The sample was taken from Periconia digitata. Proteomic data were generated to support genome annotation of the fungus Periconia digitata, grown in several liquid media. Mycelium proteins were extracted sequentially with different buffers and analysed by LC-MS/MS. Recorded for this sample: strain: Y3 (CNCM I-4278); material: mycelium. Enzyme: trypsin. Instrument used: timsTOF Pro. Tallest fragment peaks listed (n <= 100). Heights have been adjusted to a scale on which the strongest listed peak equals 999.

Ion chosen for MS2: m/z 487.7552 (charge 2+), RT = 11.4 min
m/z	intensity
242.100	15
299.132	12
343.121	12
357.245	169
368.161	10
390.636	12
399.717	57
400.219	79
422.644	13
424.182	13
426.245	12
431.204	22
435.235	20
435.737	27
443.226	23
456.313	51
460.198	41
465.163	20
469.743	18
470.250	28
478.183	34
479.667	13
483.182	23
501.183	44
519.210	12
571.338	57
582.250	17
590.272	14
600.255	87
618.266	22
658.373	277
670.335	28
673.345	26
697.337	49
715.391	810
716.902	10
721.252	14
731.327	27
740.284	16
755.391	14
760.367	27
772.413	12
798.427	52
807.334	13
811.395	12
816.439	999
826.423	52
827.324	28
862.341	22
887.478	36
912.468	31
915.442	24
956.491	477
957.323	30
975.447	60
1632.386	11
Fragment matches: y_3 at 357.245, y_4 at 456.313, y_5 at 571.338, y_6 at 658.373, y_7 at 715.391, y_8 at 816.439, y_9 at 887.478, b_7 at 618.266, y_8-H2O at 798.427, y_8-H2O++ at 399.717, y_9-H2O++ at 435.235, b_4-H2O at 299.132, b_6-H2O at 501.183, b_7-H2O at 600.255, a_7 at 590.272
Assignment: SATGSDVPIK (near certain)
Elemental formula: C41H71N11O16
Explained intensity: 65%
Backbone bonds with an ion: 7 of 9
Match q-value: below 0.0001
Order taken from the database: P8-K10